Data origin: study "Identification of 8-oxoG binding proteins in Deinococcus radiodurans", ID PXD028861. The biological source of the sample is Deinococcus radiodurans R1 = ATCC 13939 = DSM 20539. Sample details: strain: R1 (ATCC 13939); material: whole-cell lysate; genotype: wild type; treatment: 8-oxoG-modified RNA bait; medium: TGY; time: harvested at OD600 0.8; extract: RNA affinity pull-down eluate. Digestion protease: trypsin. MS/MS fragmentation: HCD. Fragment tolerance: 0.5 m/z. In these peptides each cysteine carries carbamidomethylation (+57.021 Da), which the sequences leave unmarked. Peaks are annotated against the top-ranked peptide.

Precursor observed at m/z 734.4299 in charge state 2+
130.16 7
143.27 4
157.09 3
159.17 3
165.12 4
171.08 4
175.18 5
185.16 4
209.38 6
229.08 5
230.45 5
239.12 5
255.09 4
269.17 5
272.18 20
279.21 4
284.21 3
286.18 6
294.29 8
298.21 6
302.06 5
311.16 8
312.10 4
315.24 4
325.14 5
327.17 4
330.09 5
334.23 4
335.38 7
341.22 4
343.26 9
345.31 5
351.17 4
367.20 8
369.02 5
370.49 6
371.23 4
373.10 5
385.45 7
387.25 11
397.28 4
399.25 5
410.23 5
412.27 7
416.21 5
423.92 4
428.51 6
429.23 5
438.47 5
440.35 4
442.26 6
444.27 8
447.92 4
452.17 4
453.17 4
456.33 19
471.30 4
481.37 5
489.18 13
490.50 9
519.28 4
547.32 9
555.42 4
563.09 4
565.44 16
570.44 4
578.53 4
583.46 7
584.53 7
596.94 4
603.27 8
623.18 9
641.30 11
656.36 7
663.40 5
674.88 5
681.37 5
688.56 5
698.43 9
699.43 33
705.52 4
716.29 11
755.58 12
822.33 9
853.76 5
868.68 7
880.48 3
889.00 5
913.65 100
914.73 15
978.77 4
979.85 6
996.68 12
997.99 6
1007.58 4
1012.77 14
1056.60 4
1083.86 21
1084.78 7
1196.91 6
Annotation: y1 +R (175.18); y3 +VL (387.25); y5 +TD (603.27); y8 +PNV (913.65); y9 +V (1012.77); y10 +A (1083.86); b2 +SA (159.17); b3 +L (272.18); b5 +LA (456.33); b6 +V (555.42); b4-H2O (367.20); y8 M+1 (914.73); y10 M+1 (1084.78)
Proposed sequence: SALLAVPNVTDVLR
How sure: 99%
Not ruled out: none close
Mods: none | Calculated mass: 1466.8457 Da | Error: -0.3 ppm | Matched intensity: 31% | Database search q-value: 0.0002 | Protein: GTP pyrophosphokinase (DR_1838, Q9RTC7) | Protein's organism: Deinococcus radiodurans | Residues whose order the peaks leave open: S1-A2, P7-V9, T10-D11, V12-L13